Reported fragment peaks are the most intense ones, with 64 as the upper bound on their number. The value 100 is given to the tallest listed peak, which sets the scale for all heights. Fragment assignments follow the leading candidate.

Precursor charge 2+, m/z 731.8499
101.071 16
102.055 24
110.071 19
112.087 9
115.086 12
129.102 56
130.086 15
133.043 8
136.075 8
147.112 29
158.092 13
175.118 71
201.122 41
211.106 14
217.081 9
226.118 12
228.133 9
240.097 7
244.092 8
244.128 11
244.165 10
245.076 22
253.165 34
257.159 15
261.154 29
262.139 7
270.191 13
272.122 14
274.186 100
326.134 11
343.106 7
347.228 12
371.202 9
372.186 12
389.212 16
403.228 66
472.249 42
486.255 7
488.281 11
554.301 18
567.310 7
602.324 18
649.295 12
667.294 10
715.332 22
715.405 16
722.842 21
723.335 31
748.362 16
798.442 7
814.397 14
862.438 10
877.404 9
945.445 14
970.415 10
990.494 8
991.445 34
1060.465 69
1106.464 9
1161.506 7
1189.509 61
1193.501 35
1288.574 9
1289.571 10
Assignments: 175.12 y1 | 274.19 y2 | 403.23 y3 | 649.30 y5 | 748.36 y6 | 877.40 y7 | 991.45 y8 | 1106.46 y9 | 1193.50 y10 | 270.19 b2 | 472.25 b4 | 715.33 b6 | 814.40 b7 | 945.45 b8 | 1060.47 b9 | 1189.51 b10 | 1288.57 b11 | 158.09 y1-NH3 | 257.16 y2-NH3 | 253.17 b2-NH3 | 722.84 precursor-H2O++ | 723.34 precursor-NH3++ | 217.08 internal DE-CO | 244.09 internal NE | 245.08 internal DE | 102.06 immonium E | 112.09 immonium R-NH3 | 1289.57 b11 13C
Call: IRSDNEVMDEVR
Confidence: secure
Molecular formula: C58H99N19O23S | Calculated mass: 1461.6882 Da | Precursor mass error: -2.0 ppm | Share of listed intensity explained: 61% | Protein: Uncharacterized LOC115591284 (LOC115591284, A0A671UTC1) | Taxon: Sparus aurata | Measured neutral mass: 1461.685 Da

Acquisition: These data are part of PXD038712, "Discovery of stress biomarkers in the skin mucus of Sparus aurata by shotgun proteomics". In terms of species, the sample is from Sparus aurata. Conditions of this sample: material: skin mucus; treatment: hypoxia. Digestion was done with trypsin. Data were collected on Q Exactive.